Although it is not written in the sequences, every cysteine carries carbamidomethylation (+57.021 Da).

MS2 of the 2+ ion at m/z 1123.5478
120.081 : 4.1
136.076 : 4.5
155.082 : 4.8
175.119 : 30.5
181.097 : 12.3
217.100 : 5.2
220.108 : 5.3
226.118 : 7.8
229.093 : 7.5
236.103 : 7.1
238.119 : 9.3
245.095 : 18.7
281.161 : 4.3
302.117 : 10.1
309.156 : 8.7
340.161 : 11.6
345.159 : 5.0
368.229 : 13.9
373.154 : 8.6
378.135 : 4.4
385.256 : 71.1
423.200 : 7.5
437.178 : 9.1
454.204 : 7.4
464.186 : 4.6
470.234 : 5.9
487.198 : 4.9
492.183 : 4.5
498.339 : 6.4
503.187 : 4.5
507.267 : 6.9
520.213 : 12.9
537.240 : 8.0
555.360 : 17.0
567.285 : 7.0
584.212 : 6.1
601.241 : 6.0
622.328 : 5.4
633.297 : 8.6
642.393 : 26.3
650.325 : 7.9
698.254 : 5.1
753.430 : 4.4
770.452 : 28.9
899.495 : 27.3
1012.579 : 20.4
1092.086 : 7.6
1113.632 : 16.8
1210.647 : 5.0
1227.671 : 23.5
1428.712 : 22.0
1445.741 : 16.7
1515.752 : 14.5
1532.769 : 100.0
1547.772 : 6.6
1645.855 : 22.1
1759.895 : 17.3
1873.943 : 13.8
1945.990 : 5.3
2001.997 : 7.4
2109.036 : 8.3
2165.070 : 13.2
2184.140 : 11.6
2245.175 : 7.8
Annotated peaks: 175.119 (y1), 385.256 (y3), 498.339 (y4), 555.360 (y5), 642.393 (y6), 770.452 (y7), 899.495 (y8), 1012.579 (y9), 1113.632 (y10), 1227.671 (y11), 1445.741 (y12), 1532.769 (y13), 1645.855 (y14), 1759.895 (y15), 1873.943 (y16), 2001.997 (y18), 245.095 (b2), 302.117 (b3), 373.154 (b4), 487.198 (b5), 601.241 (b6), 368.229 (y3-NH3), 753.430 (y7-NH3), 1210.647 (y11-NH3), 1428.712 (y12-NH3), 1515.752 (y13-NH3), 181.097 (b2-CH4SO), 238.119 (b3-CH4SO), 309.156 (b4-CH4SO), 423.200 (b5-CH4SO), 537.240 (b6-CH4SO), 584.212 (b6-NH3), 650.325 (b7-CH4SO), 217.100 (a2), 345.159 (a4), 155.082 (int(PG)), 226.118 (int(PGA)), 229.093 (int(NN)), 340.161 (int(PGAN)), 454.204 (int(PGANN)), 567.285 (int(PGANNI))
Sequence: M[Oxidation]PGANNISW[Dioxidation]NTLEQSGLPLR, probability 0.65; MP[Oxidation]GANNISW[Dioxidation]NTLEQSGLPLR, probability 0.25

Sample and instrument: Organisms in this study: Spodoptera frugiperda and Trichoplusia ni. Recorded for this sample: strain: Sf21; material: cells; extract: tryptic peptides, high pH reversed-phase prefractionated; method: MaxQuant Andromeda peak list, HCD FTMS. The sample was digested using trypsin. Note that fragments of known charge are reported as if singly charged.